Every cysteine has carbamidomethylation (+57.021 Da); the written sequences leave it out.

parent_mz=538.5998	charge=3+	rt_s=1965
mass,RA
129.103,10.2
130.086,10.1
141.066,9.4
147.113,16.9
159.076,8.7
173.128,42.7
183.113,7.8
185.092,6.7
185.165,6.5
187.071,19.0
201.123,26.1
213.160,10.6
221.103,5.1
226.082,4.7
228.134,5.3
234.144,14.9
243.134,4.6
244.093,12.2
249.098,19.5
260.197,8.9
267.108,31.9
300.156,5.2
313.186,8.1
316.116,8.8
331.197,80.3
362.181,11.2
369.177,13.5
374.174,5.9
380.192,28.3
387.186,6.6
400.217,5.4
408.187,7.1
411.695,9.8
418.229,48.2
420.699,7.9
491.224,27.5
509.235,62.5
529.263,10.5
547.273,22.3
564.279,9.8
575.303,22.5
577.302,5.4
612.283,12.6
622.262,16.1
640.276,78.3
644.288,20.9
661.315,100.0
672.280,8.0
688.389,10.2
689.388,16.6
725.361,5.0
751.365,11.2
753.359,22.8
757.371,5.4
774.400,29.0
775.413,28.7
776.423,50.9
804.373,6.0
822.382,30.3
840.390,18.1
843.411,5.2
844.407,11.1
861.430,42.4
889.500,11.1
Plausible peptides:
- EHLEMISLNESPSK (prob. 99%)
Mods: none; Molecular formula: C68H112N18O25S; Monoisotopic mass: 1612.7767 Da; Mass error: +0.6 ppm; Explained intensity: 76%; Bond coverage: 12 of 13; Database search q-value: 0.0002; Protein: Myofilin (PSYICH_LOCUS15409, A0A9P0D7X3)
Annotation: {"661.32": "y6", "331.20": "y3", "640.28": "b5", "509.24": "b4", "418.23": "y4", "173.13": "internal IS-CO", "861.43": "y8", "267.11": "b2", "822.38": "b7-H2O", "774.40": "y7", "380.19": "b3", "491.22": "b4-H2O", "201.12": "internal IS", "753.36": "b6", "547.27": "y5", "644.29": "y6-NH3", "249.10": "b2-H2O", "840.39": "b7", "147.11": "y1", "622.26": "b5-H2O", "234.14": "y2", "612.28": "a5", "244.09": "internal NE", "362.18": "b3-H2O", "844.41": "y8-NH3", "529.26": "y5-H2O", "129.10": "y1-H2O", "130.09": "y1-NH3", "411.70": "b7-H2O 2+", "313.19": "y3-H2O", "420.70": "b7 2+", "183.11": "internal IS-H2O", "185.09": "internal SP", "374.17": "internal LEM", "400.22": "y4-H2O", "757.37": "y7-NH3", "228.13": "internal LN", "725.36": "a6", "226.08": "internal NE-H2O", "243.13": "internal LE"}
Probably mixed in: ADISIGEEIK [z=2] - b2 187.07, y2 260.20, b3 300.16, b4 387.19, y5 575.30, y6 688.39

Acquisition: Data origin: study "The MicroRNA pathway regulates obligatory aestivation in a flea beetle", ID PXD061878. The sample is from Psylliodes chrysocephalus. The sample: material: whole body, adult females (pool of 4). Digestion was done with trypsin. Instrument used: Q Exactive. Fragmentation used: HCD.